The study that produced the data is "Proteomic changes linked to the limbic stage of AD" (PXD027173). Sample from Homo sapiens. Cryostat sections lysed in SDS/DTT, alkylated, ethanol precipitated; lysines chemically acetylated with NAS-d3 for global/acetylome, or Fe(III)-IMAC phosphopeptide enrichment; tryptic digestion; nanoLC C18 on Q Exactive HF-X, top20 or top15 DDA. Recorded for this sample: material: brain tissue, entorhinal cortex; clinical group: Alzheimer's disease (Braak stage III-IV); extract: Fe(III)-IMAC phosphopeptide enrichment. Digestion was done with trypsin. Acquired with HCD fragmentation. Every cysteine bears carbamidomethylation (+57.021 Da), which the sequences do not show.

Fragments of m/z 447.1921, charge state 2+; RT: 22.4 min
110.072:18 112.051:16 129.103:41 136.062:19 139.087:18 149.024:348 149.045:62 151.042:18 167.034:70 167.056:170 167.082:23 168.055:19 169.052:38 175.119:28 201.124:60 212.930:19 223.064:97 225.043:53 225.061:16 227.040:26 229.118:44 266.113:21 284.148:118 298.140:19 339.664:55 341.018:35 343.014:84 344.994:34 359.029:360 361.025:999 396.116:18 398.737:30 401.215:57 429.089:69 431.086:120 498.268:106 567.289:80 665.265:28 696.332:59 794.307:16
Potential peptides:
* VES[Phospho]PPER (prob. 99%)
Modifications: phosphorylation on S3
Molecular formula: C34H57N10O16P
Theoretical neutral mass: 892.3692 Da
Explained intensity: 18%
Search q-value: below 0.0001
Source protein: Protein phosphatase 1 regulatory subunit 37 (PPP1R37, O75864)
Position in protein: 574-580
Assigned peaks:
  284.148 y5-98^2+
  498.268 y4
  567.289 y5-98
  201.124 a2
  696.332 y6-98
  401.215 y3
  229.118 b2
  175.119 y1
  665.265 y5
  298.140 b3-98
  396.116 b3
  794.307 y6